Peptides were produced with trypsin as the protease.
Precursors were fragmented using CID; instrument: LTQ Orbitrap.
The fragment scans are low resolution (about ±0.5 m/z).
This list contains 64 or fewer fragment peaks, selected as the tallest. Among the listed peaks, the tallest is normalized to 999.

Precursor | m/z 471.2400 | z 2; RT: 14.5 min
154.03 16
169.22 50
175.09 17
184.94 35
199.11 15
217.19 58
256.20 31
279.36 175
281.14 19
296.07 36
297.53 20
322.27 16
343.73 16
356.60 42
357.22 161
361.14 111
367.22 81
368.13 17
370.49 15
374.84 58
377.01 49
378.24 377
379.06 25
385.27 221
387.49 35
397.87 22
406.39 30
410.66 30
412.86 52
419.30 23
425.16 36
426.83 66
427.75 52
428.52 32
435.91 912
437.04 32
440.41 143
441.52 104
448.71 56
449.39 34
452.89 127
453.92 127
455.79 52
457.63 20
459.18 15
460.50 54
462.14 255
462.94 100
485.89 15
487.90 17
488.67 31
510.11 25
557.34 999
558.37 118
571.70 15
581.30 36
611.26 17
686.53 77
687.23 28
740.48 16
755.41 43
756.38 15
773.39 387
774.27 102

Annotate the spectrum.
361.14 y3 +GER
557.34 y5 +PV
279.36 y5²⁺
686.53 y6 +E
773.39 y7 +S
435.91 y8²⁺ +P
169.22 b2 +AP
256.20 b3 +S
385.27 b4 +E
581.30 b6 +PV
755.41 y7-H2O
378.24 y7-H2O²⁺
367.22 b4-H2O
357.22 a4
462.14 p-H2O²⁺
368.13 b4-H2O iso1
558.37 y5 iso1
774.27 y7 iso1

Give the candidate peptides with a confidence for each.
1. APSEPVGER	99%